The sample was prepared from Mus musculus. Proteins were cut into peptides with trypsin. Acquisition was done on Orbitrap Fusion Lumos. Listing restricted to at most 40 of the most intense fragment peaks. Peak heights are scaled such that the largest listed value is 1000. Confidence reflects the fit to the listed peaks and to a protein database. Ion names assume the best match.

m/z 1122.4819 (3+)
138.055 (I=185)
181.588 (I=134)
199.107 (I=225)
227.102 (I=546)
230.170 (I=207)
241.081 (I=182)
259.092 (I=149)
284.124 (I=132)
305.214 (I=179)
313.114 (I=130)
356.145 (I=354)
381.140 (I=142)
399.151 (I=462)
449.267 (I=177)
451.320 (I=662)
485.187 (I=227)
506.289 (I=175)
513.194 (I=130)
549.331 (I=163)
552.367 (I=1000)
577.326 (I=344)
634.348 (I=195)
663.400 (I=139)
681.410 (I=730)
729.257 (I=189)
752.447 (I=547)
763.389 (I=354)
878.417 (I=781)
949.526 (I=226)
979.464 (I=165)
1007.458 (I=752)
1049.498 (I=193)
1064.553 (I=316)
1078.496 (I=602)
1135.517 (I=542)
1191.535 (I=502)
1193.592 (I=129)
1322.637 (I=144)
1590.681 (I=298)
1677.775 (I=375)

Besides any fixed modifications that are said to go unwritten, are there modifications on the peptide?
Yes (a TMTpro tag on the N-terminus, phosphorylation on S22 and a TMTpro tag on K27).

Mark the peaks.
451.320 is y1 +K(tmtpro) | 552.367 is y2 +T | 681.410 is y3 +E | 752.447 is y4 +A | 449.267 is b2 +(tmtpro)-GS | 506.289 is b3 +G | 577.326 is b4 +A | 634.348 is b5 +G | 763.389 is b6 +E | 878.417 is b7 +D | 1007.458 is b8 +E | 1078.496 is b9 +A | 1135.517 is b10 +G | 1590.681 is b15 | 663.400 is y3-H2O | 949.526 is y6-H3PO4 | 1064.553 is y7-H3PO4 | 1193.592 is y8-H3PO4 | 1322.637 is y9-H3PO4 | 1677.775 is y12-H3PO4 | 549.331 is a4 | 979.464 is a8 | 199.107 is int. PE-CO | 227.102 is int. PE | 241.081 is int. EE-H2O | 259.092 is int. EE | 284.124 is int. GPE | 356.145 is int. PEE | 399.151 is int. PEGD | 485.187 is int. PEEE | 729.257 is int. PEEEED | 305.214 is cleaved tag

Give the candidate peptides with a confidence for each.
(tmtpro)-GSGAGEDEAGGPEGDPEEEEDS(ph)QAETK(tmtpro)
Conf.: 99%
Runners-up: none

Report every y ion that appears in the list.
y1, y2, y3 and y4.